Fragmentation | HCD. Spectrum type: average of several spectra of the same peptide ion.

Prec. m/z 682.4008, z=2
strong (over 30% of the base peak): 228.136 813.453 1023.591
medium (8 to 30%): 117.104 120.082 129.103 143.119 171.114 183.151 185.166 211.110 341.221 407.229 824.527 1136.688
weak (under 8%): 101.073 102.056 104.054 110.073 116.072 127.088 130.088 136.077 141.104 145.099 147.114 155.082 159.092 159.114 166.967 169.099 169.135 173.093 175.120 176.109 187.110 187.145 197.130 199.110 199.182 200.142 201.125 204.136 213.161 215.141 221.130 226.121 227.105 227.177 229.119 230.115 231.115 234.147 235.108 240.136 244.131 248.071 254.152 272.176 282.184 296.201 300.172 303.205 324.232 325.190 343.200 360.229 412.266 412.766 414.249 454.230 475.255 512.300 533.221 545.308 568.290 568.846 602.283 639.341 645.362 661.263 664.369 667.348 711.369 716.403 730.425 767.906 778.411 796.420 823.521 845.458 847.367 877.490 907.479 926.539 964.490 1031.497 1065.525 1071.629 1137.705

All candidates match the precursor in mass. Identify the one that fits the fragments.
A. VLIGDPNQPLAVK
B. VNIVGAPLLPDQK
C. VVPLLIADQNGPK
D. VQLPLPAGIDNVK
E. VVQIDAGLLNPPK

Answer: D
A count of matched b and y ions gives 2 for A, 1 for B, 2 for C, 13 for D and 3 for E.

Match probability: 99%
Explained peaks: 228.136 is b2; 1023.591 is y10; 813.453 is y8; 129.103 is y1-18; 143.119 is int. GI-28; 211.110 is b2-17; 341.221 is b3; 407.229 is y8^2+; 171.114 is int. GI; 147.114 is y1; 645.362 is y6; 169.099 is int. PA; 200.142 is a2; 454.230 is int. PAGID; 475.255 is y4; 141.104 is int. PA-28; 926.539 is y9; 130.088 is y1-17; 226.121 is int. PAG; 101.073 is imm. Q; 324.232 is int. LPL; 568.846 is y11^2+; 360.229 is y3; 716.403 is y7; 201.125 is int. ID-28; 796.420 is y8-17; 512.300 is y10^2+; 229.119 is int. ID; 282.184 is int. LPA; 343.200 is y3-17